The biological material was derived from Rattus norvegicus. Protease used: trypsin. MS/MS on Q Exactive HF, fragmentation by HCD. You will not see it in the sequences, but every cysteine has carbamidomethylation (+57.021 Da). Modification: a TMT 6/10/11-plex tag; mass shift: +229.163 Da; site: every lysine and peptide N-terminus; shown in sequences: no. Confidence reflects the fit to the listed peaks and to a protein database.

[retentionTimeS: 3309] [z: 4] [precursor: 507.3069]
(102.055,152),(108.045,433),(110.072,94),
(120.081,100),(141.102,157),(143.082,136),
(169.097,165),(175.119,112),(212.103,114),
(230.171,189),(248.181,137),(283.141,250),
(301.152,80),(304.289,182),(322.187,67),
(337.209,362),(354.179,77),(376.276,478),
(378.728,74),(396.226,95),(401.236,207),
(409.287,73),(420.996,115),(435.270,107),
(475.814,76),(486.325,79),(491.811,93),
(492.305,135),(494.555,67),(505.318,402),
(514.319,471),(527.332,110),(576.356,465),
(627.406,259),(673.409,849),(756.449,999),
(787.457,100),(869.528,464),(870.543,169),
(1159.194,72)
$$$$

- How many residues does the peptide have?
  The peptide is 16 residues long.

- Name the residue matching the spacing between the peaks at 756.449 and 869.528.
  A gap of 113.079 fits leucine or isoleucine (L/I), residue mass 113.084.

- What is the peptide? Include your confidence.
  GNLLELLAAASAPAEK
Probability: 99%
Alternatives: n/a

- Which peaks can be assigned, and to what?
  * 756.449 = b5
* 673.409 = y4
* 376.276 = y1
* 514.319 = b3
* 576.356 = y3
* 869.528 = b6
* 505.318 = y2
* 337.209 = y4++
* 627.406 = b4
* 401.236 = b2
* 230.171 = cleaved tag
* 169.097 = internal AP
* 141.102 = internal AP-CO
* 102.055 = Imm-E
* 143.082 = internal AA
* 301.152 = internal AAAS
* 486.325 = a3

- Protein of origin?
  von Willebrand factor A domain-containing protein 1 (Vwa1, Q642A6), residues 173 to 188.

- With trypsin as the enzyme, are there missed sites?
  Zero.

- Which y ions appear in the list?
  y1, y2, y3 and y4.